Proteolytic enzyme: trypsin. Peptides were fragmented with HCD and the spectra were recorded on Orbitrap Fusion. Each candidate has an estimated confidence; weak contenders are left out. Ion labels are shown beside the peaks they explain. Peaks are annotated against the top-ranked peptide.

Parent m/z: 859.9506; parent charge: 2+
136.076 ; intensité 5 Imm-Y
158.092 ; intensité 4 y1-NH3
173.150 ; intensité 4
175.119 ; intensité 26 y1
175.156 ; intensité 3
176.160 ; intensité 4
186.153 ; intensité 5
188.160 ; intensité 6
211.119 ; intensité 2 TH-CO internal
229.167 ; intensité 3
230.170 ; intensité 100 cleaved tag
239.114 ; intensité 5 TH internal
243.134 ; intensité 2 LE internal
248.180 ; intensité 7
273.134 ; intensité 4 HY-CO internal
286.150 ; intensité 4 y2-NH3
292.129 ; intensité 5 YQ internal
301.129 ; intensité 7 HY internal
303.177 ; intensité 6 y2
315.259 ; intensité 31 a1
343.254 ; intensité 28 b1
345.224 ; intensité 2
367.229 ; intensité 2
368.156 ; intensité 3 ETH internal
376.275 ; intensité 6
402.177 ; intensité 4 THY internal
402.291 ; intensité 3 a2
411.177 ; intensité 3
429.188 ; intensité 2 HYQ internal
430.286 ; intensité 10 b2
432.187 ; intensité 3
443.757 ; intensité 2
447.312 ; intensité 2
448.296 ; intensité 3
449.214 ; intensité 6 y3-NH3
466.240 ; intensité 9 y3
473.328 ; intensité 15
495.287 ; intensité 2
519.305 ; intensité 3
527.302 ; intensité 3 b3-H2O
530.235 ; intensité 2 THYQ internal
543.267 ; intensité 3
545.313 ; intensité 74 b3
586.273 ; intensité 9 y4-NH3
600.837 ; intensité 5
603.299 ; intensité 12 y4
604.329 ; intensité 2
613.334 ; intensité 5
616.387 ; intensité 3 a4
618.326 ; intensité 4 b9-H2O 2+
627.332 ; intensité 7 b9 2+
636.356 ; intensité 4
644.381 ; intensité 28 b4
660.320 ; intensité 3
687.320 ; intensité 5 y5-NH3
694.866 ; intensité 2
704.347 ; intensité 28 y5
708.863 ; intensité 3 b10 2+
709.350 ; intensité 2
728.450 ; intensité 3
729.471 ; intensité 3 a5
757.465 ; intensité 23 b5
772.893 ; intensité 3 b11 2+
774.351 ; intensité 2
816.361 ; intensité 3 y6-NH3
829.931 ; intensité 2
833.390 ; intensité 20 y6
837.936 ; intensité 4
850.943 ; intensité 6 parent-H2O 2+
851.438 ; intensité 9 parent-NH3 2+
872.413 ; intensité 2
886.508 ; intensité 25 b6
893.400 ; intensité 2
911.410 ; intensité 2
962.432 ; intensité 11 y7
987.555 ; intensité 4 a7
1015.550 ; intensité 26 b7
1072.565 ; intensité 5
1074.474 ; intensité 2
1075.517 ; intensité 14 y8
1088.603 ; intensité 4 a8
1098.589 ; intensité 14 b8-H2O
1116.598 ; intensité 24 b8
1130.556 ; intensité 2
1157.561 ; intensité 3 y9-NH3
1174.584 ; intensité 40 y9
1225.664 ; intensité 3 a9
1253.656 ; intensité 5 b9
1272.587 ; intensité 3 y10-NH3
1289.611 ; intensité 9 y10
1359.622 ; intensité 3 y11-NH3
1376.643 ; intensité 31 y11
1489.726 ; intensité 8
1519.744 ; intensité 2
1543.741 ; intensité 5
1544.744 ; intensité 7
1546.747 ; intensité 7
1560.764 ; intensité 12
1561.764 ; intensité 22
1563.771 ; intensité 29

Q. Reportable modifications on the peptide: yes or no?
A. Yes, modified as follows: a TMT 6/10/11-plex tag on the N-terminus.

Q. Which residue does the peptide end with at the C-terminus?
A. The residue is arginine (R).

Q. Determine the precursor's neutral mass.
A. 1717.887 Da [(m/z − 1.00728) × 2].

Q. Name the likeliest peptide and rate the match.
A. [+229.1629]-ISDVLEETHYQR
Estimated confidence: 99%

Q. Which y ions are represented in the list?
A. y1, y2, y3, y4, y5, y6, y7, y8, y9, y10 and y11.